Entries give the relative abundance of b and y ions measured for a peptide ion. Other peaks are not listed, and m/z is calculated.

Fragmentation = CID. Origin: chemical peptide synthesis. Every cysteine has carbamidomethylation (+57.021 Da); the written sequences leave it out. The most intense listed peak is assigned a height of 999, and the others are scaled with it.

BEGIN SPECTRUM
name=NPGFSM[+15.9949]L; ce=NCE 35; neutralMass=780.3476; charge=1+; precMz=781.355
| ProductMz | RA | Ion |
| :-: | :-: | :-: |
| 269.12 | 40 | b3 |
| 279.14 | 20 | y2 |
| 366.17 | 60 | y3 |
| 416.19 | 110 | b4 |
| 503.22 | 100 | b5 |
| 513.24 | 50 | y4 |
| 570.26 | 80 | y5 |
| 650.26 | 190 | b6 |
| 667.31 | 999 | y6 |
END SPECTRUM

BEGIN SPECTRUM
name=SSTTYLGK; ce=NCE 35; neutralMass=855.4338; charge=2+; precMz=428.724
| ProductMz | RA | Ion |
| :-: | :-: | :-: |
| 147.11 | 98 | y1 |
| 175.07 | 274 | b2 |
| 204.13 | 78 | y2 |
| 317.22 | 59 | y3 |
| 341.69 | 118 | y6^2 |
| 377.17 | 20 | b4 |
| 385.21 | 20 | y7^2 |
| 480.28 | 137 | y4 |
| 581.33 | 294 | y5 |
| 653.31 | 59 | b6 |
| 682.38 | 999 | y6 |
| 710.34 | 39 | b7 |
| 769.41 | 39 | y7 |
END SPECTRUM

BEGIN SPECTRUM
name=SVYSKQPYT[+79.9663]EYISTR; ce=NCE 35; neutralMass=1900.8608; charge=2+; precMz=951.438
| ProductMz | RA | Ion |
| :-: | :-: | :-: |
| 350.17 | 20 | b3 |
| 363.20 | 20 | y3 |
| 437.20 | 40 | b4 |
| 476.28 | 20 | y4 |
| 565.30 | 50 | b5 |
| 693.36 | 350 | b6 |
| 733.34 | 50 | y11^2 |
| 768.39 | 40 | y6 |
| 776.86 | 80 | y12^2 |
| 858.39 | 130 | y13^2 |
| 864.38 | 20 | b14^2 |
| 907.92 | 10 | y14^2 |
| 1112.47 | 50 | y8 |
| 1209.52 | 999 | y9 |
| 1465.67 | 20 | y11 |
| 1539.68 | 10 | b12 |
| 1552.70 | 10 | y12 |
END SPECTRUM

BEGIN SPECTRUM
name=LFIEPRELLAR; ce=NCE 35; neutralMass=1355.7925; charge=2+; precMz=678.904
| ProductMz | RA | Ion |
| :-: | :-: | :-: |
| 246.16 | 10 | y2 |
| 261.16 | 120 | b2 |
| 359.24 | 20 | y3 |
| 374.24 | 30 | b3 |
| 427.76 | 999 | y7^2 |
| 472.32 | 150 | y4 |
| 492.29 | 20 | y8^2 |
| 503.29 | 20 | b4 |
| 548.83 | 70 | y9^2 |
| 601.37 | 90 | y5 |
| 622.36 | 50 | y10^2 |
| 756.44 | 30 | b6 |
| 757.47 | 10 | y6 |
| 854.52 | 40 | y7 |
| 885.48 | 100 | b7 |
| 983.56 | 10 | y8 |
| 998.57 | 30 | b8 |
| 1111.65 | 60 | b9 |
| 1182.69 | 190 | b10 |
END SPECTRUM

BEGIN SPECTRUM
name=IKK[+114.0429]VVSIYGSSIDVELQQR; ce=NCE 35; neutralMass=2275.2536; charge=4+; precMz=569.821
| ProductMz | RA | Ion |
| :-: | :-: | :-: |
| 175.12 | 40 | y1 |
| 216.12 | 20 | y3^2 |
| 242.19 | 40 | b2 |
| 242.67 | 20 | b3^2 |
| 257.17 | 10 | b6^3 |
| 272.66 | 120 | y4^2 |
| 292.20 | 10 | b4^2 |
| 303.18 | 270 | y2 |
| 337.19 | 80 | y5^2 |
| 341.73 | 60 | b5^2 |
| 349.22 | 10 | b8^3 |
| 368.23 | 20 | b9^3 |
| 385.25 | 20 | b6^2 |
| 386.72 | 140 | y6^2 |
| 397.24 | 20 | b10^3 |
| 426.25 | 20 | b11^3 |
| 431.24 | 699 | y3 |
| 441.79 | 220 | b7^2 |
| 444.23 | 150 | y7^2 |
| 463.94 | 40 | b12^3 |
| 484.32 | 70 | b3 |
| 500.77 | 50 | y8^2 |
| 502.28 | 380 | b13^3 |
| 523.32 | 280 | b8^2 |
| 535.31 | 230 | b14^3 |
| 544.32 | 779 | y4 |
| 551.83 | 180 | b9^2 |
| 578.32 | 220 | b15^3 |
| 583.39 | 40 | b4 |
| 587.81 | 20 | y10^2 |
| 595.35 | 70 | b10^2 |
| 616.32 | 699 | y11^2 |
| 638.87 | 270 | b11^2 |
| 658.70 | 280 | b17^3 |
| 673.36 | 539 | y5 |
| 679.03 | 50 | y17^3 |
| 682.46 | 100 | b5 |
| 695.41 | 250 | b12^2 |
| 697.85 | 170 | y12^2 |
| 701.39 | 100 | b18^3 |
| 721.73 | 40 | y18^3 |
| 752.92 | 999 | b13^2 |
| 769.49 | 80 | b6 |
| 772.43 | 90 | y6 |
| 797.91 | 40 | y14^2 |
| 802.46 | 360 | b14^2 |
| 847.44 | 10 | y15^2 |
| 866.98 | 749 | b15^2 |
| 882.58 | 30 | b7 |
| 887.46 | 90 | y7 |
| 923.52 | 50 | b16^2 |
| 987.55 | 20 | b17^2 |
END SPECTRUM

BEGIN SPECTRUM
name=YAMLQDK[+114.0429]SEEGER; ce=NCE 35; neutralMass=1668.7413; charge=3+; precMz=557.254
| ProductMz | RA | Ion |
| :-: | :-: | :-: |
| 175.12 | 20 | y1 |
| 235.11 | 180 | b2 |
| 245.62 | 20 | y4^2 |
| 310.14 | 70 | y5^2 |
| 353.65 | 20 | y6^2 |
| 361.18 | 100 | y3 |
| 366.15 | 90 | b3 |
| 474.72 | 110 | y7^2 |
| 479.23 | 120 | b4 |
| 482.73 | 30 | b7^2 |
| 490.23 | 150 | y4 |
| 526.25 | 30 | b8^2 |
| 532.24 | 130 | y8^2 |
| 590.77 | 30 | b9^2 |
| 596.27 | 100 | y9^2 |
| 607.29 | 60 | b5 |
| 619.27 | 210 | y5 |
| 652.81 | 440 | y10^2 |
| 655.29 | 30 | b10^2 |
| 706.30 | 160 | y6 |
| 718.33 | 999 | y11^2 |
| 722.32 | 40 | b6 |
| 753.85 | 160 | y12^2 |
| 948.44 | 20 | y7 |
| 964.46 | 10 | b7 |
| 1051.49 | 10 | b8 |
| 1063.47 | 20 | y8 |
END SPECTRUM

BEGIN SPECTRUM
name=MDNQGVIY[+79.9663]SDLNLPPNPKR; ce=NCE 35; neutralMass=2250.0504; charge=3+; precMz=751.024
| ProductMz | RA | Ion |
| :-: | :-: | :-: |
| 247.07 | 70 | b2 |
| 306.18 | 30 | y5^2 |
| 354.71 | 519 | y6^2 |
| 361.12 | 100 | b3 |
| 400.27 | 150 | y3 |
| 411.25 | 60 | y7^2 |
| 468.27 | 20 | y8^2 |
| 489.18 | 180 | b4 |
| 514.31 | 50 | y4 |
| 524.82 | 330 | y9^2 |
| 546.20 | 110 | b5 |
| 582.33 | 40 | y10^2 |
| 611.36 | 170 | y5 |
| 625.85 | 190 | y11^2 |
| 645.27 | 120 | b6 |
| 708.42 | 999 | y6 |
| 758.35 | 20 | b7 |
| 803.90 | 759 | y13^2 |
| 821.50 | 60 | y7 |
| 853.44 | 360 | y14^2 |
| 881.95 | 839 | y15^2 |
| 935.54 | 60 | y8 |
| 945.98 | 110 | y16^2 |
| 1001.38 | 40 | b8 |
| 1003.00 | 500 | y17^2 |
| 1038.98 | 30 | b18^2 |
| 1048.63 | 90 | y9 |
| 1060.51 | 539 | y18^2 |
| 1203.44 | 70 | b10 |
| 1316.52 | 10 | b11 |
| 1430.57 | 40 | b12 |
| 1543.65 | 60 | b13 |
END SPECTRUM

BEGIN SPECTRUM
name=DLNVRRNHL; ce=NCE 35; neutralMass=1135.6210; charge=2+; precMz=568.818
| ProductMz | RA | Ion |
| :-: | :-: | :-: |
| 269.16 | 10 | y2 |
| 377.72 | 10 | b6^2 |
| 383.20 | 10 | y3 |
| 397.74 | 30 | y6^2 |
| 434.74 | 70 | b7^2 |
| 454.76 | 80 | y7^2 |
| 503.27 | 330 | b8^2 |
| 511.30 | 999 | y8^2 |
| 539.30 | 40 | y4 |
| 754.43 | 20 | b6 |
END SPECTRUM

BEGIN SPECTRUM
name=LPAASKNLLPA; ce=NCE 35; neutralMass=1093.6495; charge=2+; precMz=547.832
| ProductMz | RA | Ion |
| :-: | :-: | :-: |
| 187.11 | 410 | y2 |
| 211.14 | 20 | b2 |
| 282.18 | 10 | b3 |
| 300.19 | 20 | y3 |
| 353.22 | 20 | b4 |
| 398.24 | 10 | b8^2 |
| 454.78 | 80 | b9^2 |
| 491.29 | 160 | y10^2 |
| 503.31 | 60 | b10^2 |
| 655.41 | 10 | y6 |
| 742.45 | 40 | y7 |
| 795.47 | 70 | b8 |
| 813.48 | 20 | y8 |
| 884.52 | 50 | y9 |
| 908.56 | 999 | b9 |
END SPECTRUM

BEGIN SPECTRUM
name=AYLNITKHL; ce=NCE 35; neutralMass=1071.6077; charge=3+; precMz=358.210
| ProductMz | RA | Ion |
| :-: | :-: | :-: |
| 235.11 | 100 | b2 |
| 419.76 | 999 | y7^2 |
| 471.26 | 20 | b8^2 |
| 501.29 | 230 | y8^2 |
END SPECTRUM

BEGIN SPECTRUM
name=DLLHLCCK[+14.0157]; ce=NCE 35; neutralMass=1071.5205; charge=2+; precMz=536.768
| ProductMz | RA | Ion |
| :-: | :-: | :-: |
| 161.13 | 10 | y1 |
| 229.12 | 210 | b2 |
| 296.68 | 20 | b5^2 |
| 321.16 | 60 | y2 |
| 342.20 | 50 | b3 |
| 366.17 | 999 | y5^2 |
| 422.71 | 789 | y6^2 |
| 479.26 | 709 | b4 |
| 481.19 | 400 | y3 |
| 592.35 | 200 | b5 |
| 594.27 | 729 | y4 |
| 731.33 | 789 | y5 |
| 752.38 | 40 | b6 |
| 844.42 | 200 | y6 |
| 912.41 | 30 | b7 |
END SPECTRUM

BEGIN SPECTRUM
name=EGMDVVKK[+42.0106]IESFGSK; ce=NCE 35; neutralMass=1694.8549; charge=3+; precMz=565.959
| ProductMz | RA | Ion |
| :-: | :-: | :-: |
| 234.14 | 20 | y2 |
| 291.17 | 80 | y3 |
| 318.11 | 20 | b3 |
| 327.66 | 30 | y6^2 |
| 384.20 | 100 | y7^2 |
| 433.14 | 20 | b4 |
| 438.23 | 110 | y4 |
| 465.24 | 20 | b8^2 |
| 469.25 | 70 | y8^2 |
| 521.78 | 110 | b9^2 |
| 525.27 | 430 | y5 |
| 532.21 | 30 | b5 |
| 533.30 | 270 | y9^2 |
| 582.83 | 899 | y10^2 |
| 586.30 | 40 | b10^2 |
| 629.82 | 10 | b11^2 |
| 631.28 | 20 | b6 |
| 632.37 | 120 | y11^2 |
| 654.31 | 999 | y6 |
| 689.88 | 170 | y12^2 |
| 703.36 | 20 | b12^2 |
| 731.87 | 20 | b13^2 |
| 755.40 | 70 | y13^2 |
| 759.37 | 20 | b7 |
| 767.39 | 150 | y7 |
| 775.38 | 30 | b14^2 |
| 783.91 | 40 | y14^2 |
| 929.48 | 10 | b8 |
| 937.50 | 20 | y8 |
END SPECTRUM

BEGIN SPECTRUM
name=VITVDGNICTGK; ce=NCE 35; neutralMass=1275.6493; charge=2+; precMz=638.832
| ProductMz | RA | Ion |
| :-: | :-: | :-: |
| 204.13 | 30 | y2 |
| 213.16 | 140 | b2 |
| 305.18 | 90 | y3 |
| 314.21 | 140 | b3 |
| 413.28 | 60 | b4 |
| 465.21 | 270 | y4 |
| 482.23 | 20 | y9^2 |
| 528.30 | 160 | b5 |
| 532.76 | 599 | y10^2 |
| 578.30 | 80 | y5 |
| 585.32 | 30 | b6 |
| 589.30 | 70 | y11^2 |
| 692.34 | 70 | y6 |
| 699.37 | 20 | b7 |
| 749.36 | 400 | y7 |
| 812.45 | 100 | b8 |
| 864.39 | 929 | y8 |
| 963.46 | 320 | y9 |
| 972.48 | 50 | b9 |
| 1064.50 | 999 | y10 |
| 1073.53 | 40 | b10 |
| 1130.55 | 10 | b11 |
END SPECTRUM

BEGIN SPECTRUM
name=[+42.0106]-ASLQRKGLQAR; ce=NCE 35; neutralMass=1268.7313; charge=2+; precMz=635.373
| ProductMz | RA | Ion |
| :-: | :-: | :-: |
| 201.09 | 80 | b2 |
| 246.16 | 90 | y2 |
| 299.67 | 20 | b5^2 |
| 314.17 | 180 | b3 |
| 336.71 | 20 | y6^2 |
| 363.72 | 20 | b6^2 |
| 374.21 | 100 | y3 |
| 392.23 | 20 | b7^2 |
| 414.76 | 90 | y7^2 |
| 442.23 | 40 | b4 |
| 448.77 | 20 | b8^2 |
| 478.79 | 90 | y8^2 |
| 487.30 | 100 | y4 |
| 512.80 | 70 | b9^2 |
| 535.33 | 140 | y9^2 |
| 544.32 | 799 | y5 |
| 548.32 | 80 | b10^2 |
| 578.85 | 70 | y10^2 |
| 598.33 | 500 | b5 |
| 672.42 | 999 | y6 |
| 726.43 | 280 | b6 |
| 783.45 | 100 | b7 |
| 828.52 | 20 | y7 |
| 896.53 | 200 | b8 |
| 956.57 | 20 | y8 |
| 1024.59 | 110 | b9 |
| 1069.66 | 10 | y9 |
| 1095.63 | 440 | b10 |
END SPECTRUM